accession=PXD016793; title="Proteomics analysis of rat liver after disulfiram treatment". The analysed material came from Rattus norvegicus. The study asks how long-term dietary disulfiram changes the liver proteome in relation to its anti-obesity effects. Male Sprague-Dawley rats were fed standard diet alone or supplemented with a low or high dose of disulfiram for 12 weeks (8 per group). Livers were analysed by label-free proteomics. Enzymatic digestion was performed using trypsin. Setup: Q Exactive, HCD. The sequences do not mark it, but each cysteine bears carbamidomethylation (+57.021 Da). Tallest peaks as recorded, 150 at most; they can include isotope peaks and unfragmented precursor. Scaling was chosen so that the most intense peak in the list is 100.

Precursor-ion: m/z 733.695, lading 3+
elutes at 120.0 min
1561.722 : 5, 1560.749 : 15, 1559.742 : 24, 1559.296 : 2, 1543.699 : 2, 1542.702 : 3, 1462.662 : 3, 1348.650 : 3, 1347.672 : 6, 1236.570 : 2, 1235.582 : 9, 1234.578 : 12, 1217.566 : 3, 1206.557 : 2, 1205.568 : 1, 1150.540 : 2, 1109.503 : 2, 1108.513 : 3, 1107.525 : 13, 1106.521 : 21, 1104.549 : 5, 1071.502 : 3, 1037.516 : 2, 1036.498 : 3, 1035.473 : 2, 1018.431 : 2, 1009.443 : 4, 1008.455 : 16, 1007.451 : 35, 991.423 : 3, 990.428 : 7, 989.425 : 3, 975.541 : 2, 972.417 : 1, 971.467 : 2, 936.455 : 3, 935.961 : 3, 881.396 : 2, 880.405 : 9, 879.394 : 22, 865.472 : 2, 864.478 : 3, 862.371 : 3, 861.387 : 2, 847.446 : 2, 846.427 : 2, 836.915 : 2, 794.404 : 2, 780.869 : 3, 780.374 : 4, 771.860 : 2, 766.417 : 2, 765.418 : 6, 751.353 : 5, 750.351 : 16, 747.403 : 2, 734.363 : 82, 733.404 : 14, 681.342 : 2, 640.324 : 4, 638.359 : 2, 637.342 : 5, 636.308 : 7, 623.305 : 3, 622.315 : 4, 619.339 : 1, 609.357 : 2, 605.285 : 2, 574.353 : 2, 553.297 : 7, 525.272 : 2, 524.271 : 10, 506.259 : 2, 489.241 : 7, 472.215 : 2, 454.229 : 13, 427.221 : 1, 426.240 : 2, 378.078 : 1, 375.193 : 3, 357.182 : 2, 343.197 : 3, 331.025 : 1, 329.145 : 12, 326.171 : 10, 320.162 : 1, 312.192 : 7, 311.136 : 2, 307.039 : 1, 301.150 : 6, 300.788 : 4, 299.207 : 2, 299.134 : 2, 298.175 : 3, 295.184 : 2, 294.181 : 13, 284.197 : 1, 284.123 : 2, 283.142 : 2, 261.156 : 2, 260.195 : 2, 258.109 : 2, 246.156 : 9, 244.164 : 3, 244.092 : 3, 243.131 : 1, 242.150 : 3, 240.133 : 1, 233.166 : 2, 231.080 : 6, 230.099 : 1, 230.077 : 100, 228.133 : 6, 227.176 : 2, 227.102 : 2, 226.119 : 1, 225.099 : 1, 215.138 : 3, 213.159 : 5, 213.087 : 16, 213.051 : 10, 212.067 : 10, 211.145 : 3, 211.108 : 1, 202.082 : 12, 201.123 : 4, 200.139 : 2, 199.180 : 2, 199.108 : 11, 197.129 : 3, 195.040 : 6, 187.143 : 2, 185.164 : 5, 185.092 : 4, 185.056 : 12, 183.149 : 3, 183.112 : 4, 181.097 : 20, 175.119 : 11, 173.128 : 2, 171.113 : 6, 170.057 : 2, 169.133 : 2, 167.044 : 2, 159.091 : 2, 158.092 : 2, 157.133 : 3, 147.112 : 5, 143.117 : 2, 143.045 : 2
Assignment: DNVPTLPDIQVQENFNEAR (confident, 99%)
Molecular formula: C94H147N27O34 | Bond coverage: 15 of 18 | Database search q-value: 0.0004 | Source protein: Protein AMBP (Ambp, Q64240) | Position in protein: 20-38 | Organism: Rattus norvegicus | Neutral mass: 2198.063 Da
Peaks accounted for:
y1: 175.119
y2: 246.156
y3: 375.193
y4: 489.241
y5: 636.308
y6: 750.351
y7: 879.394
y8: 1007.451
y9: 1106.521
y10: 1234.578
y11: 1347.672
y13: 1559.742
y13++: 780.374
y14++: 836.915
y16++: 935.961
b2: 230.077
b3: 329.145
b6: 640.324
y1-NH3: 158.092
y4-NH3: 472.215
y7-H2O: 861.387
y7-NH3: 862.371
y8-NH3: 990.428
y13-NH3: 1542.702
y13-NH3++: 771.860
b2-H2O: 212.067
b2-NH3: 213.051
b3-H2O: 311.136
b6-H2O: 622.315
b6-NH3: 623.305
a2: 202.082
a3: 301.150
internal VP-CO: 169.133
internal PT-CO: 171.113
internal PT-H2O: 181.097
internal LP-CO: 183.149
internal PD-CO: 185.092
internal TL-CO: 187.143
internal VP: 197.129
internal PT: 199.108
internal QV-CO: 200.139
internal LP: 211.145
internal PD: 213.087
internal TL: 215.138
internal QV: 228.133
internal IQ: 242.150
internal EN: 244.092
internal QE: 258.109
internal PTL-H2O: 294.181
internal VPT: 298.175
internal PTL: 312.192
internal LPD: 326.171
internal TLPD: 427.221
internal PDIQ: 454.229
internal PTLPD: 524.271
internal PDIQV: 553.297
b2 13C: 231.080
internal PTL-H2O 13C: 295.184
internal PTLPD 13C: 525.272
y6 13C: 751.353
y13++ 13C: 780.869
y7 13C: 880.405
y16++ 13C: 936.455
y8-NH3 13C: 991.423
y8 13C: 1008.455
y9 13C: 1107.525
y10 13C: 1235.582
y13-NH3 13C: 1543.699
y13 13C: 1560.749